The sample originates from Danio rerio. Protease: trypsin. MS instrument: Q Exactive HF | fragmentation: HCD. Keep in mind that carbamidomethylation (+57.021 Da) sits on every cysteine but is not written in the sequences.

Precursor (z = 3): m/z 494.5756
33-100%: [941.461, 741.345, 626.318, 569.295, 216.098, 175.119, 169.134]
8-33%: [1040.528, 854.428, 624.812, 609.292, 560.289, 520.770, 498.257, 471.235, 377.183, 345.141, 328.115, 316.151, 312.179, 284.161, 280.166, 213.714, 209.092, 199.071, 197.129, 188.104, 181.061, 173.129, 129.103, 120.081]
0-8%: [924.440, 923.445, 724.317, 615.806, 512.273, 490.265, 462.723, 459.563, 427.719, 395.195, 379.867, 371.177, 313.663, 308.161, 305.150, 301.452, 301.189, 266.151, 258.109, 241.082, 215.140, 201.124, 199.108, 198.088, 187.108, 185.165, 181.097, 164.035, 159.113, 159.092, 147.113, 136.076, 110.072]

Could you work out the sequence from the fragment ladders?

Taking the precursor at m/z 494.5756 with its charge of 3+, we get a neutral mass of 1480.705 Da.

y series from the C-terminal end, starting value H2O + H+ (19.018):
y1 175.119: +156.101 = R
y2 312.179: +137.060 = H
y3 498.257: +186.078 = W
y4 626.318: +128.061 = Q
y5 741.345: +115.027 = D
y6 854.428: +113.083 = L/I
y7 941.461: +87.033 = S
y8 1040.528: +99.067 = V
Going from the last y ion to the whole peptide (MH+): 441.18 = an open gap

The b-ion series, read from the N-terminus, with a start of 1.007 (one proton):
b2 216.098: +215.091 = tentatively N + T, or Q + S, order unknown
b3 345.141: +129.043 = E

Joining the ladders at b 345.141 and y 1040.528: 97.05 = P

Partial sequence: (215.091 Da)EPVSLDQWHR. Any L could be I.

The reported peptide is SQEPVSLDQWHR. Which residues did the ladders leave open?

SQ weighs 215.091, for the gap of 215.091.
The whole peptide comes to 1480.706 Da, against 1480.705 measured.

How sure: near certain, 99%
Peak identities: 110.072 -> imm. H | 159.092 -> imm. W | 159.113 -> internal VS-CO | 169.134 -> internal PV-CO | 173.129 -> internal SL-CO | 175.119 -> y1+ | 187.108 -> internal VS | 188.104 -> a2+ | 197.129 -> internal PV | 198.088 -> b2-H2O+ | 199.071 -> b2-NH3+ | 201.124 -> internal SL | 216.098 -> b2+ | 258.109 -> internal QE | 266.151 -> internal PVS-H2O | 284.161 -> internal PVS | 305.150 -> y4-NH3++ | 312.179 -> y2+ | 313.663 -> y4++ | 316.151 -> internal SLD | 328.115 -> b3-NH3+ | 345.141 -> b3+ | 371.177 -> y5++ | 379.867 -> y9+++ | 427.719 -> y6++ | 462.723 -> y7-NH3++ | 471.235 -> y7++ | 498.257 -> y3+ | 512.273 -> internal PVSLD | 520.770 -> y8++ | 560.289 -> y9-H2O++ | 569.295 -> y9++ | 609.292 -> y4-NH3+ | 624.812 -> y10-H2O++ | 626.318 -> y4+ | 724.317 -> y5-NH3+ | 741.345 -> y5+ | 854.428 -> y6+ | 923.445 -> y7-H2O+ | 924.440 -> y7-NH3+ | 941.461 -> y7+ | 1040.528 -> y8+